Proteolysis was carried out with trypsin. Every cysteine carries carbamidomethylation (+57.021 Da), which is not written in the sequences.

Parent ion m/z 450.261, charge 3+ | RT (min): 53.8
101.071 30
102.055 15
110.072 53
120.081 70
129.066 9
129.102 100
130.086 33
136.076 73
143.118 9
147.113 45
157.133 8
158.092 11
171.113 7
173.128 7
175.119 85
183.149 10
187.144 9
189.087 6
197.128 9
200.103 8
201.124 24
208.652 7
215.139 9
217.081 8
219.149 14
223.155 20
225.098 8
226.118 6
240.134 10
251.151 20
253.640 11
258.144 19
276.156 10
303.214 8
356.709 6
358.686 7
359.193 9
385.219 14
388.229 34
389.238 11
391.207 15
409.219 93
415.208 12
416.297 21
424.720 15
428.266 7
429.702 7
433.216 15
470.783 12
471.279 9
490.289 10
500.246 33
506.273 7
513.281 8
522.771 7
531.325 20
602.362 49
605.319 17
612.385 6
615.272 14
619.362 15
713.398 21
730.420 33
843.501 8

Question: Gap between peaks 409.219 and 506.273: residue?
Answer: The gap equals 97.054 and corresponds to proline (P), which has a residue mass of 97.053.

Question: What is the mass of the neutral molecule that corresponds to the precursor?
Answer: Take the m/z, subtract 1.00728, multiply what remains by 3, and you get 1347.761 Da.

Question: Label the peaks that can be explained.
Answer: 175.119 = y1, 303.214 = y2, 416.297 = y3, 208.652 = y3^2, 531.325 = y4, 602.362 = y5, 730.420 = y6, 843.501 = y7, 470.783 = y8^2, 251.151 = b2, 409.219 = b4, 506.273 = b5, 253.640 = b5^2, 619.362 = b6, 158.092 = y1-NH3, 713.398 = y6-NH3, 356.709 = y6-H2O^2, 391.207 = b4-H2O, 223.155 = a2, 101.071 = Q immonium, 110.072 = H immonium

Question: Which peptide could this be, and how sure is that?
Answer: HISAPLQADLKR
Estimated probability: 99%

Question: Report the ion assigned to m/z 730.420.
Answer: The ion y6 accounts for m/z 730.420: the last 6 residues (QADLKR), charge 1+.

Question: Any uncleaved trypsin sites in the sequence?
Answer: 1 found, after K11.